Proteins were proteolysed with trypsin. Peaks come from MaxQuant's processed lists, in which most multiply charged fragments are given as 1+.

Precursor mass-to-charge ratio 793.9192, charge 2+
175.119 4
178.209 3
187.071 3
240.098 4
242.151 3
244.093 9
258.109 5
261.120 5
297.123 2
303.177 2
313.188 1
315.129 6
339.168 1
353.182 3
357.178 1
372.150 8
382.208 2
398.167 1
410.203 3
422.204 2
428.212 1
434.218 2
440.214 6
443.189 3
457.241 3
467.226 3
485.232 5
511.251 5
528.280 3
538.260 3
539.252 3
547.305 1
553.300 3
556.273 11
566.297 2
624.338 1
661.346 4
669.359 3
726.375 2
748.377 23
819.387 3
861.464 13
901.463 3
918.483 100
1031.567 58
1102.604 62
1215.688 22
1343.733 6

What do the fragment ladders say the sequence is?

At charge 2+, a precursor m/z of 793.9192 gives a neutral mass of 1585.824 Da.

Reading from the C-terminal end, the y series starts at water plus a proton (19.018):
y1 175.119: +156.101 = R
y2 303.177: +128.058 = Q
y3 434.218: +131.041 = M
y4 547.305: +113.087 = L/I
y5 661.346: +114.041 = N
y6 748.377: +87.031 = S
y7 861.464: +113.087 = L/I
y8 918.483: +57.019 = G
y9 1031.567: +113.084 = L/I
y10 1102.604: +71.037 = A
y11 1215.688: +113.084 = L/I
The whole peptide (MH+) lies 371.14 above the last y ion, matching a gap, not read here

b series, N-terminal end first, starting from the mass of a proton (1.007):
b 244.093: +243.086 = a gap consistent with D + Q, or E + N, or G + W
b 372.150: +128.057 = Q
b 485.232: +113.082 = L/I
b 556.273: +71.041 = A
b 669.359: +113.086 = L/I
b 726.375: +57.016 = G

From these steps alone: <gap 243.086>QLALGLSNLMQR. Read L as L or I.

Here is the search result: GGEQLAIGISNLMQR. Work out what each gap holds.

Gap 243.086 -> GGE (243.086)
Calculated mass 1585.825 Da; observed 1585.824 Da.

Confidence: high
Annotation: 175.119 -> y1, 303.177 -> y2, 434.218 -> y3, 547.305 -> y4, 661.346 -> y5, 748.377 -> y6, 861.464 -> y7, 918.483 -> y8, 1031.567 -> y9, 1102.604 -> y10, 1215.688 -> y11, 244.093 -> b3, 372.150 -> b4, 485.232 -> b5, 556.273 -> b6, 669.359 -> b7, 726.375 -> b8, 901.463 -> y8-NH3, 467.226 -> b5-H2O, 538.260 -> b6-H2O, 539.252 -> b6-NH3, 457.241 -> a5, 528.280 -> a6, 187.071 -> internal GE, 240.098 -> internal EQ-H2O, 242.151 -> internal QL, 258.109 -> internal EQ, 313.188 -> internal QLA, 315.129 -> internal GEQ, 428.212 -> internal GEQL